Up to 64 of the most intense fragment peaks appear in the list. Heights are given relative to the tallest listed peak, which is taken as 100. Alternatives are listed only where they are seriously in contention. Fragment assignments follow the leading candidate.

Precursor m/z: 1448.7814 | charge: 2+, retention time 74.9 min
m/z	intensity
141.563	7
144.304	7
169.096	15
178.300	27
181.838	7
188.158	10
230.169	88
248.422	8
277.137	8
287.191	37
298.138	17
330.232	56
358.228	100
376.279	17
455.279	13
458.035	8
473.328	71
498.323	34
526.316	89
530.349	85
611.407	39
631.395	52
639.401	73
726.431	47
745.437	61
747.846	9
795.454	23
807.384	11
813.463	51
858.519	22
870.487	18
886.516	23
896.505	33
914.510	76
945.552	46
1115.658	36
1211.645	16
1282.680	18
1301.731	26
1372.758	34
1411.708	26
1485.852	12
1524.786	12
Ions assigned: 473.328 is y(2)+ +PK(+229.16); 530.349 is y(3)+ +G; 631.395 is y(4)+ +T; 745.437 is y(5)+ +N; 858.519 is y(6)+ +I; 945.552 is y(7)+ +S; 1115.658 is y(9)+ +GI; 1301.731 is y(11)+ +GE; 1372.758 is y(12)+ +A; 1485.852 is y(13)+ +L; 287.191 is b(1)+ +(+229.16)-G; 358.228 is b(2)+ +A; 455.279 is b(3)+ +P; 526.316 is b(4)+ +A; 639.401 is b(5)+ +I; 726.431 is b(6)+ +S; 813.463 is b(7)+ +S; 914.510 is b(8)+ +T; 1211.645 is b(11)+ +PAE; 1282.680 is b(12)+ +A; 795.454 is b(7)-H2O+; 896.505 is b(8)-H2O+; 330.232 is a(2)+; 498.323 is a(4)+; 611.407 is a(5)+; 886.516 is a(8)+; 169.096 is internal AP; 298.138 is internal PAE; 230.169 is cleaved tag
Call: (+229.16)-GAPAISSTPAEAELAGEGISINTGPK(+229.16) 99%
PTMs: a TMT 6/10/11-plex tag on the N-terminus and a TMT 6/10/11-plex tag on K26
Chemical formula: C120[13C]8H212N30[15N]2O43
Bonds covered: 20 of 25
From protein: Phosducin-like protein (Pdcl, Q9DBX2)
Residues: 35-60
Observed mass: 2895.548 Da
Stretches of unproven order: P9-E11, G16-E17, G18-I19, P25-K26

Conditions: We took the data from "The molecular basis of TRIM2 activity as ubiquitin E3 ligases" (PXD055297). Species listed for the study: Homo sapiens and Mus musculus. The study identifies ubiquitination substrates of the E3 ligase TRIM2 with ubiquitin-specific proximity labelling and TMT proteomics in transfected HEK293-T cells, maps TMEM106B ubiquitination sites and interactors, and profiles the full proteome of wild type versus TRIM2/TRIM3 double knockout mouse stem cell-derived neurons. Sample conditions: method: TMT isobaric labelling, high pH reversed-phase fractionation, nanoLC-MS/MS DDA; fraction: fraction 10. The proteins had been digested by trypsin. Fragmentation was done with HCD.